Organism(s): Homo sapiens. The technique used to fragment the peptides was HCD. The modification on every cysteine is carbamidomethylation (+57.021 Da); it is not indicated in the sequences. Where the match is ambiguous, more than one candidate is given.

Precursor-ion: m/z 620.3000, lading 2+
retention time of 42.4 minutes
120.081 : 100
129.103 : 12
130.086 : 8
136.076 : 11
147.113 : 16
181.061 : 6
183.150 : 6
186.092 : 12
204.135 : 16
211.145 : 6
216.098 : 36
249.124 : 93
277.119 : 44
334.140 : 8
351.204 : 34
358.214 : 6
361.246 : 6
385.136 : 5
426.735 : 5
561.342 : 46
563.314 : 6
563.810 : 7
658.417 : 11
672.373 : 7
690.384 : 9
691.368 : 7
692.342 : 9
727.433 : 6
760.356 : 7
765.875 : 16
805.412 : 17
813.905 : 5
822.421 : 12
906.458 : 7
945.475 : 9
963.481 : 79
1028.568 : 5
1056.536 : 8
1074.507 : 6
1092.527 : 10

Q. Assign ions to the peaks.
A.
| m/z | ion |
|---|---|
| 120.081 | immonium F |
| 249.124 | a2 |
| 963.481 | y9 |
| 561.342 | y5 |
| 277.119 | b2 |
| 351.204 | y3 |
| 805.412 | y7 |
| 204.135 | y2 |
| 147.113 | y1 |
| 129.103 | y1-H2O |
| 1092.527 | y10 |
| 690.384 | y6 |
| 945.475 | y9-H2O |
| 334.140 | b3 |
| 130.086 | y1-NH3 |
| 672.373 | y6-H2O |
| 906.458 | y8 |
| 183.150 | internal-PI-CO |
| 211.145 | internal-PI |
| 358.214 | internal-PIF |
| 1074.507 | y10-H2O |

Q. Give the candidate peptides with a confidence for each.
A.
1. FEGTDEPIFGK (99%)